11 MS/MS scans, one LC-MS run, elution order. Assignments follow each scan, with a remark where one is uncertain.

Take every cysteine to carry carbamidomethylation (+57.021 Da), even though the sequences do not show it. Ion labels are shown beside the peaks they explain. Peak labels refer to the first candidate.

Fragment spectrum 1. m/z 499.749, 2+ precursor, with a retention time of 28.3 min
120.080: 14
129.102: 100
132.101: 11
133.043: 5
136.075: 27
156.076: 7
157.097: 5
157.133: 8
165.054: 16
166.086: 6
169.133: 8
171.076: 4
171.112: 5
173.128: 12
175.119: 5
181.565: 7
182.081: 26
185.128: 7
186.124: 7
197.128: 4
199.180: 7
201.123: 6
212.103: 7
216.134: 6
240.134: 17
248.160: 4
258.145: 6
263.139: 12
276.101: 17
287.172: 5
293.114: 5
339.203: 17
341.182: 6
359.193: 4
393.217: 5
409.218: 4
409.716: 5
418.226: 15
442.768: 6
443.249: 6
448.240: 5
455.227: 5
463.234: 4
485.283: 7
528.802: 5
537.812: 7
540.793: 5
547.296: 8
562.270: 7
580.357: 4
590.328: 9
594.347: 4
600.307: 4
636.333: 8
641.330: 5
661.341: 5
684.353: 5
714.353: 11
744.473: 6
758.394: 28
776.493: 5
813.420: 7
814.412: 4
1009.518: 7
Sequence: unassigned

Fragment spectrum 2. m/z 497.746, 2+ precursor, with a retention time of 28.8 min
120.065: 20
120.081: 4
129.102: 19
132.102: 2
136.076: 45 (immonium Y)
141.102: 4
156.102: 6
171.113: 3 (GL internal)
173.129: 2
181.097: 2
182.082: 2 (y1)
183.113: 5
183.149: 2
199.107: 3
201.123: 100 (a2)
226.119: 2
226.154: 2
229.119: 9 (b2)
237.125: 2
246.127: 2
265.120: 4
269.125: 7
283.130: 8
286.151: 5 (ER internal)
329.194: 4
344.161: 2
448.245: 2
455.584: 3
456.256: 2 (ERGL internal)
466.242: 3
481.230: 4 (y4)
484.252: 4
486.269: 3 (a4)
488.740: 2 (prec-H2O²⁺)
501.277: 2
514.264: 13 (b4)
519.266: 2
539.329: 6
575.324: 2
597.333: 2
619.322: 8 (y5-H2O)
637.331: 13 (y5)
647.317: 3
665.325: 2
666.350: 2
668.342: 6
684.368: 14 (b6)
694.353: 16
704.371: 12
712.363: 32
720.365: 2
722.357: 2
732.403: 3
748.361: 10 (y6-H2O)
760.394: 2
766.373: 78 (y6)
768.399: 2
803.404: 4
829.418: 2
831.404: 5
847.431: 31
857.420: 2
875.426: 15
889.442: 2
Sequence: VEERGLEY (55%) or VEERSFVE (40%)
More than one sequence is compatible with the scan.

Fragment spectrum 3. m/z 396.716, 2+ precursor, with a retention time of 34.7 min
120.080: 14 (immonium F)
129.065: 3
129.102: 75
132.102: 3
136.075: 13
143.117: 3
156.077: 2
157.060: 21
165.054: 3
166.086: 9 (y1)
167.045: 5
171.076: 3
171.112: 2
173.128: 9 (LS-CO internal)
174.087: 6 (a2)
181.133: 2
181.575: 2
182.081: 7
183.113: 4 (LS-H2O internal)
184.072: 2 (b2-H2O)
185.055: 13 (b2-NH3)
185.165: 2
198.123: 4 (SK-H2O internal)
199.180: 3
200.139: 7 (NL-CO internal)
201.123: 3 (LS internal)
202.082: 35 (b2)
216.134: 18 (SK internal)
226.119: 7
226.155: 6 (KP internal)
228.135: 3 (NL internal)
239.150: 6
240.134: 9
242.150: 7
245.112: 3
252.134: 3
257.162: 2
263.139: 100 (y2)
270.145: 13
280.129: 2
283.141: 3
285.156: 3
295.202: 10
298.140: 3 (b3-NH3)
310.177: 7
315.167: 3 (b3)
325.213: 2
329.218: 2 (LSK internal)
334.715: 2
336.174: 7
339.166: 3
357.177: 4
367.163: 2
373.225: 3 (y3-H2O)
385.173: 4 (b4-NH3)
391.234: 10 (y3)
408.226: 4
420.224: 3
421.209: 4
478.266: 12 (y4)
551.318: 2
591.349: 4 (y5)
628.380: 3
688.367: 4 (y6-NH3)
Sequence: SNLSKPF (90%)
Molecular formula: C36H57N9O11; Monoisotopic mass: 791.4178 Da; Matched intensity: 52%; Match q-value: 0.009

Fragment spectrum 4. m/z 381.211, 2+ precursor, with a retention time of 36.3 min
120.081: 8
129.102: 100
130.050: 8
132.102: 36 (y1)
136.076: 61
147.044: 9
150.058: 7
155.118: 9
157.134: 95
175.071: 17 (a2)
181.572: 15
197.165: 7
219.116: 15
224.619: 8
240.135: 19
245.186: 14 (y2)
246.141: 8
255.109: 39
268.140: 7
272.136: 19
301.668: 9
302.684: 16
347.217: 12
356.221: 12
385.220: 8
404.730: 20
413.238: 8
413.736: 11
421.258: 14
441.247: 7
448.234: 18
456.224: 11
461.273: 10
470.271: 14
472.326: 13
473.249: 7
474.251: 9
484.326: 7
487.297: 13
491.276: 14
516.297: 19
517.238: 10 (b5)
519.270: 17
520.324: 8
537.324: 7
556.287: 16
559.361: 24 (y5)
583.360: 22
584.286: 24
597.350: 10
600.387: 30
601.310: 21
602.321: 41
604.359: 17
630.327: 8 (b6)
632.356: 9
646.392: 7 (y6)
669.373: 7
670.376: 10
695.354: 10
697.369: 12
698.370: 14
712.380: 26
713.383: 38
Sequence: DSTRGLL (20%) or DSSRALL (10%) or something else (70%)
More than one sequence is compatible with the scan.

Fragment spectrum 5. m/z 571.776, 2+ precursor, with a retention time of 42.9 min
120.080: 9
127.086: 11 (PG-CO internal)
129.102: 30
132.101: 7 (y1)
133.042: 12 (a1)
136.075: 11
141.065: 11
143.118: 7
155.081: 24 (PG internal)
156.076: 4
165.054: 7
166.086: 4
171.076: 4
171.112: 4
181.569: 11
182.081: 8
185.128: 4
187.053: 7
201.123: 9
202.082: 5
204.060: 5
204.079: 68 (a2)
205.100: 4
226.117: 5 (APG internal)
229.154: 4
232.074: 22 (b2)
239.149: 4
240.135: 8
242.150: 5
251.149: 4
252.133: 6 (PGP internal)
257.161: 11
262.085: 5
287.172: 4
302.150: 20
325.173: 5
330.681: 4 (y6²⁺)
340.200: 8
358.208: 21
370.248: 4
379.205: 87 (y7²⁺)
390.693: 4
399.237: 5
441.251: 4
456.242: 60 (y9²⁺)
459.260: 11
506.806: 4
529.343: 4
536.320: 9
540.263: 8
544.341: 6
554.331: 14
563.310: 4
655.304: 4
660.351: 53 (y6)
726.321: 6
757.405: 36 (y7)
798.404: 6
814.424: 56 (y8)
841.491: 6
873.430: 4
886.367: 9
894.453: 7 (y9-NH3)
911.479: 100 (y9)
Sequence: CAPGPPGRSML (95%)
Molecular formula: C47H79N15O14S2; Monoisotopic mass: 1141.5372 Da; Matched intensity: 61%; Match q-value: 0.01

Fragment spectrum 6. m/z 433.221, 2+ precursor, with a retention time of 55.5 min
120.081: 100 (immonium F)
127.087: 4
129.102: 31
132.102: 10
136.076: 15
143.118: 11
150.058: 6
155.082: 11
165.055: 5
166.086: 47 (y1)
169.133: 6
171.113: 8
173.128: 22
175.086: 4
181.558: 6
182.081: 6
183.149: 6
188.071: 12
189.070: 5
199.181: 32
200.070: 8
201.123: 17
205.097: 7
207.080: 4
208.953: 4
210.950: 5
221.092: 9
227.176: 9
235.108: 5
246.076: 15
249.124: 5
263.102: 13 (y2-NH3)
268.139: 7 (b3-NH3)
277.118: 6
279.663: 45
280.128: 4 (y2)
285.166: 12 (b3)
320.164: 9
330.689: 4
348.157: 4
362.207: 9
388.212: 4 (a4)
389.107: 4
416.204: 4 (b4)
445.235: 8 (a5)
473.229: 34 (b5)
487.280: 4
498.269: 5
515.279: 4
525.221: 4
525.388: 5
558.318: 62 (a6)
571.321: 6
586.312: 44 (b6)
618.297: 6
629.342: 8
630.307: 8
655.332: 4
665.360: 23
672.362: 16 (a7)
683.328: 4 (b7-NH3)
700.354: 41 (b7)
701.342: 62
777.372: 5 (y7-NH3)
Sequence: AGRMGINF (90%)
Molecular formula: C37H60N12O10S; Monoisotopic mass: 864.4276 Da; Matched intensity: 44%; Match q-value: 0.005

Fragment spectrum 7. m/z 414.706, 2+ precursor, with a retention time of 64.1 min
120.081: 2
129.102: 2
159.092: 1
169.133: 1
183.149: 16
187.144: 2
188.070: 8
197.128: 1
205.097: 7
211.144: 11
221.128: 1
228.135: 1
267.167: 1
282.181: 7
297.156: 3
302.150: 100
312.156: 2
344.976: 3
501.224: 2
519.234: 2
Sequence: none found

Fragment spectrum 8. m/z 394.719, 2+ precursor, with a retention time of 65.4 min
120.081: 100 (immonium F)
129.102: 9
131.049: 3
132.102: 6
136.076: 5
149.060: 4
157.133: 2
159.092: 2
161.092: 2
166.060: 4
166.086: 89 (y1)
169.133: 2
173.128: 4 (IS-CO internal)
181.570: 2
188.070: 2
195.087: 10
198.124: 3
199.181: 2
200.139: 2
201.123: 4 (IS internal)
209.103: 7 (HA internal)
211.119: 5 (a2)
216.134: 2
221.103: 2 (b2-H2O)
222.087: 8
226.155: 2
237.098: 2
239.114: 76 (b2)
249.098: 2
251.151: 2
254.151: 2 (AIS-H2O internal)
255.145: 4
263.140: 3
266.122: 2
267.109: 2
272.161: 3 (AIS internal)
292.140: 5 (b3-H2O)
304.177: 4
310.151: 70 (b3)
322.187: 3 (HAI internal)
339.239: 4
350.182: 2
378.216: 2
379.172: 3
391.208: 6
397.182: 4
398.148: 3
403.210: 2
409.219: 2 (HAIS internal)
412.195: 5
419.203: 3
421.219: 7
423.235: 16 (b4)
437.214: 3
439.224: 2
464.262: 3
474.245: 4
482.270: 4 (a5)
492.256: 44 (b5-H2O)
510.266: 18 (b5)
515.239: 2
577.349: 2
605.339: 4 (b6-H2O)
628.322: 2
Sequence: THAISIF (75%) or something else (25%)

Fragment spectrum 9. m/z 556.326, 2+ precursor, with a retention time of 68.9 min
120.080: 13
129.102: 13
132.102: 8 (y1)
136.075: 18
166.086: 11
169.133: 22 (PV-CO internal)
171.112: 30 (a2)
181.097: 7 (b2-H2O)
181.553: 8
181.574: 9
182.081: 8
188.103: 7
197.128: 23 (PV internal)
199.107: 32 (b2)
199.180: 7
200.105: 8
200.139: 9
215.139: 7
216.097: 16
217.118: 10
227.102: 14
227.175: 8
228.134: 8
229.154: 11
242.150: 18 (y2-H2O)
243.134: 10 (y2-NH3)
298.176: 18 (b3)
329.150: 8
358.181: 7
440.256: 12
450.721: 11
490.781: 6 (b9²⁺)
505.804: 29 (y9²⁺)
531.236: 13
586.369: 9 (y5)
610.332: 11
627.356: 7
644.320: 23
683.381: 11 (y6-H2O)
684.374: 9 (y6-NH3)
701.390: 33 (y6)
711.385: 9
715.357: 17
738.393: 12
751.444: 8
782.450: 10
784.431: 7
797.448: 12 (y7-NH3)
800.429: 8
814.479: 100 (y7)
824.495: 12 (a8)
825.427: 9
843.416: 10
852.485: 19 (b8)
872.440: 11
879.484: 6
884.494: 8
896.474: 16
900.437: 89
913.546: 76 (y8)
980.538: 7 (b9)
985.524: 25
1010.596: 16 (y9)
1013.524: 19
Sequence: TPVIDRGIQL (99%)
Molecular formula: C49H86N14O15; Monoisotopic mass: 1110.6397 Da; Matched intensity: 48%; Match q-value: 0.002

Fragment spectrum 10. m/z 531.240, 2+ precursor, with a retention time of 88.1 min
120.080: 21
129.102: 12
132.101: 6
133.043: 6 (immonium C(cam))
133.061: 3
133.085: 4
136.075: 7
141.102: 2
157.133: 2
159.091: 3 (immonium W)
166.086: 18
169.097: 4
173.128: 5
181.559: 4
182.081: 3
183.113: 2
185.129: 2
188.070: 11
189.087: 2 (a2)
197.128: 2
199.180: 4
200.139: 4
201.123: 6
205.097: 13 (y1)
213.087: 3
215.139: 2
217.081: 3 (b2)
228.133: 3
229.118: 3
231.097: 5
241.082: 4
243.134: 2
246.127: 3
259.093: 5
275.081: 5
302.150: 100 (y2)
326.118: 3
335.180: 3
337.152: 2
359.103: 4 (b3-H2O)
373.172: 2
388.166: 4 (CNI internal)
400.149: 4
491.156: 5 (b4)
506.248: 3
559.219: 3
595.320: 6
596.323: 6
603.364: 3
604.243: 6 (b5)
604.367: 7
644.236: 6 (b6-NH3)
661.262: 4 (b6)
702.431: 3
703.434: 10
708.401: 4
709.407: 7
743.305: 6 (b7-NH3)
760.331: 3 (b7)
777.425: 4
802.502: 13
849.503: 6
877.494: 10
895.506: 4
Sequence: DTCNIGVPW (95%)
Molecular formula: C46H68N12O15S; Monoisotopic mass: 1060.4648 Da; Matched intensity: 38%; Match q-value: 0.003

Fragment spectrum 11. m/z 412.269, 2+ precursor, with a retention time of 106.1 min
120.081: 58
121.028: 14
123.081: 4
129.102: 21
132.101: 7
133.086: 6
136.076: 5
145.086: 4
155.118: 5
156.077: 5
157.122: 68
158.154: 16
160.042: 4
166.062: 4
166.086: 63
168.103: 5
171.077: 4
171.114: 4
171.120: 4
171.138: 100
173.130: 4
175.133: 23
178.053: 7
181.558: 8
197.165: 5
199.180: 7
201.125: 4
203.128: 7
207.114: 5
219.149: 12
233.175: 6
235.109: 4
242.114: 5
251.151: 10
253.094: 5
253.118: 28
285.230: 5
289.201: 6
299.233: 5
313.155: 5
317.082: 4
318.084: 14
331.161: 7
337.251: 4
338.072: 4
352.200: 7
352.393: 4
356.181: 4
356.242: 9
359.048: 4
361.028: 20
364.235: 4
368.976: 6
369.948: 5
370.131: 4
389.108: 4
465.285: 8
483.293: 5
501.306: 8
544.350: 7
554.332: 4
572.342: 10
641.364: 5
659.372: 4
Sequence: unknown

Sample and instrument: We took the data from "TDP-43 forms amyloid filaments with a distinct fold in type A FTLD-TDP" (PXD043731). Species of origin: Homo sapiens. Protein cleavage by chymotrypsin. Instrument used: Orbitrap Eclipse. Fragmentation used: HCD.